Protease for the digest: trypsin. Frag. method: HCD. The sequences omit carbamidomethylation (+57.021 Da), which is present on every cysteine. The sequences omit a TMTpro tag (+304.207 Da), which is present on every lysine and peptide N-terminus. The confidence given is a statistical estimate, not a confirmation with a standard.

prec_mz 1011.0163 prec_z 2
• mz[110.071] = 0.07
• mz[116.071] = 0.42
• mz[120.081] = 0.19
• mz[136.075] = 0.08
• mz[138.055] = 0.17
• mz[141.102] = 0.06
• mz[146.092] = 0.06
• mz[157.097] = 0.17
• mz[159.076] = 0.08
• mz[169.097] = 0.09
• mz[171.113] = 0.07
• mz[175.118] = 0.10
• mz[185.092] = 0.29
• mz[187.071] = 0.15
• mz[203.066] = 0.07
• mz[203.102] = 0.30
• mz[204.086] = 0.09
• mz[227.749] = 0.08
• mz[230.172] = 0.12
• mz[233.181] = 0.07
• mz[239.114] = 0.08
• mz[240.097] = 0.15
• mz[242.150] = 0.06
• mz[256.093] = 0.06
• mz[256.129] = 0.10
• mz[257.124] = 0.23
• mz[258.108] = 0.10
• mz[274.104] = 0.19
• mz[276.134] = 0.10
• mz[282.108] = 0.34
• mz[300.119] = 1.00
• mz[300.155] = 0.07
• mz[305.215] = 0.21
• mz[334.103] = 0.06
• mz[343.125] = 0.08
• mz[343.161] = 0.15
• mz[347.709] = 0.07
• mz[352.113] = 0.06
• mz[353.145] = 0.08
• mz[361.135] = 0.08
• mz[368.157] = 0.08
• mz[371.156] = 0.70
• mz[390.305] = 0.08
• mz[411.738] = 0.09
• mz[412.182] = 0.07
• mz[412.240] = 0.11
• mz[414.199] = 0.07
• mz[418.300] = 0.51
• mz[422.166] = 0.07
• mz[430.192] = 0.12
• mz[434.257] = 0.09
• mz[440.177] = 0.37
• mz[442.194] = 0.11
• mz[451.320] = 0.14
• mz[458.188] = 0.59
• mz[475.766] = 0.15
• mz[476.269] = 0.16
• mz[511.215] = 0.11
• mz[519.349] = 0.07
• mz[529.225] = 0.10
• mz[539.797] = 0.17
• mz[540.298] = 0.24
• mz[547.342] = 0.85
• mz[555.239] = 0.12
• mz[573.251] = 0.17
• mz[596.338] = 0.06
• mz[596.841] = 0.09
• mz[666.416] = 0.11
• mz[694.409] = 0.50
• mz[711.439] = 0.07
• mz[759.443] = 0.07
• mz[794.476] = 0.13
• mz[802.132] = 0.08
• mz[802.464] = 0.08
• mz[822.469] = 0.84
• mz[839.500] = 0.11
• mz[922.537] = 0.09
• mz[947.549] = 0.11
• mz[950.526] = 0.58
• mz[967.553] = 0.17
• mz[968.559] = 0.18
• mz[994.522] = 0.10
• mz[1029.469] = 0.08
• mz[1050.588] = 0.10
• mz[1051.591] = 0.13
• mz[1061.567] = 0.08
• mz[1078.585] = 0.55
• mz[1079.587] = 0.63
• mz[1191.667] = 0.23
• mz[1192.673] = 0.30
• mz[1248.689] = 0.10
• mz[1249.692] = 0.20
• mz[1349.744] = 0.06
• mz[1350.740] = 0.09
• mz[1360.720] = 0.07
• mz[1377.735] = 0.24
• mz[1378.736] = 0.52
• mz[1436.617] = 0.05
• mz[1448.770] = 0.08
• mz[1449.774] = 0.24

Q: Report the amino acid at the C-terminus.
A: P, that is, proline.

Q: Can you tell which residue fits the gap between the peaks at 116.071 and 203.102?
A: The spacing of 87.031 matches serine (S), whose residue mass is 87.032.

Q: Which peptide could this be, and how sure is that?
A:
  LEFQQQLGEAPSDASP (prob. 99%)

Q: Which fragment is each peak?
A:
| m/z | ion |
|---|---|
| 300.119 | internal-PSD |
| 547.342 | b2 |
| 822.469 | b4 |
| 371.156 | y4-H2O |
| 1079.587 | b6 M+1 |
| 458.188 | y5-H2O |
| 950.526 | b5 |
| 1078.585 | b6 |
| 418.300 | b1 |
| 694.409 | b3 |
| 116.071 | y1 |
| 282.108 | internal-PSD-H2O |
| 203.102 | y2 |
| 1192.673 | b7 M+1 |
| 185.092 | y2-H2O |
| 1377.735 | b9 |
| 257.124 | internal-QQ |
| 1191.667 | b7 |
| 305.215 | whole tag |
| 120.081 | F immonium |
| 274.104 | internal-SDA |
| 573.251 | y6 |
| 240.097 | internal-GEA-H2O |
| 187.071 | internal-GE |
| 794.476 | a4 |
| 1051.591 | a6 M+1 |
| 555.239 | y6-H2O |
| 666.416 | a3 |
| 1050.588 | a6 |
| 1248.689 | b8 |
| 256.129 | y3-H2O |
| 276.134 | internal-FQ |
| 258.108 | internal-GEA |
| 1350.740 | a9 M+1 |
| 922.537 | a5 |
| 169.097 | internal-AP |
| 159.076 | internal-AS |
| 1448.770 | b10 |
| 390.305 | a1 |
| 1061.567 | b6-NH3 |
| 361.135 | internal-SDAS |
| 519.349 | a2 |
| 203.066 | internal-SD |
| 300.155 | internal-LGE |
| 171.113 | internal-LG |
| 242.150 | internal-QL |
| 1349.744 | a9 |
| 256.093 | internal-SDA-H2O |
| 141.102 | internal-AP-CO |

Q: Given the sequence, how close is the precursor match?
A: Error in ppm: +5.3 (calculated m/z 1011.0110).

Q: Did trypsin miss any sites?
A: None were missed.

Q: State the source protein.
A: Bublin coiled-coil protein (BBLN, Q9BUW7), residues 68 to 83.